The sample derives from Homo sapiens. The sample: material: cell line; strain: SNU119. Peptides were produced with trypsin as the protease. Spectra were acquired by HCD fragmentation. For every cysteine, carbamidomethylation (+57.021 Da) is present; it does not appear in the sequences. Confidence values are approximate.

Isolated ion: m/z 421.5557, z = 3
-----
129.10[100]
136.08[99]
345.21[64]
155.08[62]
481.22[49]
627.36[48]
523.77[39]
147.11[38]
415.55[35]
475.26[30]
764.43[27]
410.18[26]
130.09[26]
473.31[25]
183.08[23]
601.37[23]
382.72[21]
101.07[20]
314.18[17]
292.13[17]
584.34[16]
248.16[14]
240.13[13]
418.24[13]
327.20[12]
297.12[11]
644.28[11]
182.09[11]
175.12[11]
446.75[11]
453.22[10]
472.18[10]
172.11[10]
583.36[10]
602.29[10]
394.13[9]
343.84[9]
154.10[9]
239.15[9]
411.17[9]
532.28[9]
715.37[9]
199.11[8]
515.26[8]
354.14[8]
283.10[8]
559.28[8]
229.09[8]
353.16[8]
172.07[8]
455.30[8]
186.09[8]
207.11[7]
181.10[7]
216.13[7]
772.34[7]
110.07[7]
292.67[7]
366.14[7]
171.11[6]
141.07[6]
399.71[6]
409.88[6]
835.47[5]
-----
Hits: {"QANGGAYQKPTK": 0.99}
Mods: none
Precursor mass error: +3.0 ppm
Observed mass: 1261.645 Da
Order not fixed by the main ion series: Q1-A2
What each peak is:
-----
129.10[100] <y1-H2O>
136.08[99] <Y immonium>
345.21[64] <y3>
155.08[62] <?>
481.22[49] <b6-H2O>
627.36[48] <?>
523.77[39] <y10-NH3++>
147.11[38] <y1>
415.55[35] <precursor-H2O+++>
475.26[30] <y9++>
764.43[27] <y6>
410.18[26] <b5-H2O>
130.09[26] <y1-NH3>
473.31[25] <y4>
183.08[23] <b2-NH3>
601.37[23] <y5>
382.72[21] <y6++>
101.07[20] <a1>
314.18[17] <?>
292.13[17] <internal-YQ>
584.34[16] <y5-NH3>
248.16[14] <y2>
240.13[13] <?>
418.24[13] <y7++>
327.20[12] <y3-H2O>
297.12[11] <b3-NH3>
644.28[11] <b7-H2O>
182.09[11] <b2-H2O>
175.12[11] <?>
446.75[11] <y8++>
453.22[10] <?>
472.18[10] <?>
172.11[10] <a2>
583.36[10] <y5-H2O>
602.29[10] <?>
394.13[9] <?>
343.84[9] <?>
154.10[9] <?>
239.15[9] <?>
411.17[9] <b5-NH3>
532.28[9] <y10++>
715.37[9] <?>
199.11[8] <internal-PT>
515.26[8] <?>
354.14[8] <b4-NH3>
283.10[8] <?>
559.28[8] <y11-NH3++>
229.09[8] <internal-NGG>
353.16[8] <b4-H2O>
172.07[8] <internal-NG>
455.30[8] <y4-H2O>
186.09[8] <internal-AN>
207.11[7] <?>
181.10[7] <internal-PT-H2O>
216.13[7] <?>
772.34[7] <b8-H2O>
110.07[7] <?>
292.67[7] <y5-NH3++>
366.14[7] <?>
171.11[6] <internal-PT-CO>
141.07[6] <?>
399.71[6] <?>
409.88[6] <?>
835.47[5] <y7>
-----